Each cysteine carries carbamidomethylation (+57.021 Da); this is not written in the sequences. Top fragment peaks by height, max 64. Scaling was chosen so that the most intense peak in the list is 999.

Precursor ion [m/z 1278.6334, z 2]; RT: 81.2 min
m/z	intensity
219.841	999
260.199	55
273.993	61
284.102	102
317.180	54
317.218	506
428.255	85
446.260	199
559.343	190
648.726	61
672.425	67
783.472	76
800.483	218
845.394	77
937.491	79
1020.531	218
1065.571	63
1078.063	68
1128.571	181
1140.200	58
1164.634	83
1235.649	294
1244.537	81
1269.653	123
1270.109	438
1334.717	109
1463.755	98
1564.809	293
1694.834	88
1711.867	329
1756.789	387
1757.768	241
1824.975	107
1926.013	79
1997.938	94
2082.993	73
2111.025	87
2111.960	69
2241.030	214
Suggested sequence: WNTDNTLFTEVAVQDQLLEGLK with a sodium ion in place of a proton (+21.982 Da) (unlocalised)
Reliability: good
Protein match: Voltage-dependent anion-selective channel (porin, Q94920) | Position in protein: 74-95 | Organism: Drosophila melanogaster | Measured neutral mass: 2555.252 Da
Peak annotations: y2 at 260.20, b2-NH3 at 284.10, y3 at 317.22, y4-H2O at 428.26, y4 at 446.26, y5 at 559.34, y6 at 672.43, y7-NH3 at 783.47, y7 at 800.48, b7 at 845.39, y8 at 937.49, y18 2+ at 1020.53, y9 at 1065.57, y19 2+ at 1078.06, y20 2+ at 1128.57, y10 at 1164.63, y11 at 1235.65, p-H2O 2+ at 1269.65, p-NH3 2+ at 1270.11, y12 at 1334.72, y13 at 1463.76, y14 at 1564.81, y15-NH3 at 1694.83, y15 at 1711.87, b15 at 1756.79, y16 at 1824.98, y17 at 1926.01, b17 at 1997.94, a18 at 2082.99, b18 at 2111.03

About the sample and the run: Biological source: Drosophila melanogaster. The sample: material: flight muscle. Digestion protease: trypsin. Spectra were acquired by HCD fragmentation; the instrument was Q Exactive HF.